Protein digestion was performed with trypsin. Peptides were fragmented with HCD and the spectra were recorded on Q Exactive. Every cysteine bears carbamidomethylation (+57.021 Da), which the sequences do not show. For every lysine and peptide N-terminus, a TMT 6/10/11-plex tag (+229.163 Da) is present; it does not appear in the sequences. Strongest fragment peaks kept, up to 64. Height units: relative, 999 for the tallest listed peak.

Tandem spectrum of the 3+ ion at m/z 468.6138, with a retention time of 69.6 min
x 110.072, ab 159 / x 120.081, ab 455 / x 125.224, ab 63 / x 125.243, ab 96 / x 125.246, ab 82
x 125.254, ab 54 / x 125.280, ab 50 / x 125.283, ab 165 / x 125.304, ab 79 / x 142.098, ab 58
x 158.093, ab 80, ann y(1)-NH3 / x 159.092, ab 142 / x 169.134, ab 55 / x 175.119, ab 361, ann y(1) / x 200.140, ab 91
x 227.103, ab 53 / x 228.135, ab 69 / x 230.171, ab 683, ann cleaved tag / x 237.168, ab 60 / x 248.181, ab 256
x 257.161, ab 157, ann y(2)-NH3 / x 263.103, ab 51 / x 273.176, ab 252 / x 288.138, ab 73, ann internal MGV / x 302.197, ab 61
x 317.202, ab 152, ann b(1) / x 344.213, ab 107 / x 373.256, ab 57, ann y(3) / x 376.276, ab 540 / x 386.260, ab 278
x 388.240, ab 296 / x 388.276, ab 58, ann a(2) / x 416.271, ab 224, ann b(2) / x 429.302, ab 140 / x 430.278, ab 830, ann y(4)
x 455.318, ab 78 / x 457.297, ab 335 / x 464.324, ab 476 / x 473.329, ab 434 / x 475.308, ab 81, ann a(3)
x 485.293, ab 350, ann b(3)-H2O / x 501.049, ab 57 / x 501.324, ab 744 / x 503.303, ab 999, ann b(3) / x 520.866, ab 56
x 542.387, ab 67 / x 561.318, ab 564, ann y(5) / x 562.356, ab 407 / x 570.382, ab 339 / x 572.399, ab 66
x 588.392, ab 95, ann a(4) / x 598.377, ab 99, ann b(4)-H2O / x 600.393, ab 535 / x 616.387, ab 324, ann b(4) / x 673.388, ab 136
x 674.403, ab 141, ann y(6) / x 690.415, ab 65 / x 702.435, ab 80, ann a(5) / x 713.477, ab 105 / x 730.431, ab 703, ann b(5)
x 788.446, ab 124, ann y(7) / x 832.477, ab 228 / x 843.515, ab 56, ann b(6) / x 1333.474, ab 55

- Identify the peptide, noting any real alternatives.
  SVSINLMGVVR [99%]
Apparently also in the isolation window: SALVLQWK, 3+, precursor 468.30. Ions: 376.276 y(1) | 388.240 b(2) | 501.324 b(3) | 562.356 y(2) | 600.393 b(4) | 690.415 y(3) | 713.477 b(5)